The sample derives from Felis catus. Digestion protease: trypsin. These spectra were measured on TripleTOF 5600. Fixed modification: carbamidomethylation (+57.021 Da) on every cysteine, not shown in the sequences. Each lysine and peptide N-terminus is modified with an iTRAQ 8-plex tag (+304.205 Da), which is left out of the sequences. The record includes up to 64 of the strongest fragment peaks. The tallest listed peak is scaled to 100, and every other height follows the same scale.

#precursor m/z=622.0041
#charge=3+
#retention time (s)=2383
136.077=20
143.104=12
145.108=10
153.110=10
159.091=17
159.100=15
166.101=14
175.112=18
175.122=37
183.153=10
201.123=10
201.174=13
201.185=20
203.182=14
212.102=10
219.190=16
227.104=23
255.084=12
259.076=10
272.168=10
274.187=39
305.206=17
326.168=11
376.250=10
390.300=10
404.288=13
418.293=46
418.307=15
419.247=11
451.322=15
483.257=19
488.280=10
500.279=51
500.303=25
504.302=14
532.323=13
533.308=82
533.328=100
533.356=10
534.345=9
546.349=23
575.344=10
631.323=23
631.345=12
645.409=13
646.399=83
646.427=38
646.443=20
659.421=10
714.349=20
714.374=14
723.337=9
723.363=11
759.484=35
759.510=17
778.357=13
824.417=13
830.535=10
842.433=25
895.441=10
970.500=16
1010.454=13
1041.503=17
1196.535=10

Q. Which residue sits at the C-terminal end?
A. Residue: arginine (R).

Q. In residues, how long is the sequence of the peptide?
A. Its length is 13 residues.

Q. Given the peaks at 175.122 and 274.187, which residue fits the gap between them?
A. Observed 99.065, residue mass 99.068, matched to valine (V).

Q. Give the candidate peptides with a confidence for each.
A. LDLIAQQM[+15.9949]MPEVR, probability 98%

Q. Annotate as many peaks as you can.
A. y1 = 175.122; y2 = 274.187; internal-PEV = 326.168; a1 = 390.300; b1 = 418.293; y4-NH3 = 483.257; y4 = 500.279; b2 = 533.328; y5 = 631.323; b3 = 646.399; b4 = 759.484; y6 = 778.357; b5 = 830.535

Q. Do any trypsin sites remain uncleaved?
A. None were missed.

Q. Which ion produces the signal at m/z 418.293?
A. Ion: b1. m/z: 418.293. Corresponds to the first residue (L), charge 1+.

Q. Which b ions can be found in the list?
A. b1, b2, b3, b4 and b5.

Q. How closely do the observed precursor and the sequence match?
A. Theoretical m/z 622.0040; mass error +0.2 ppm.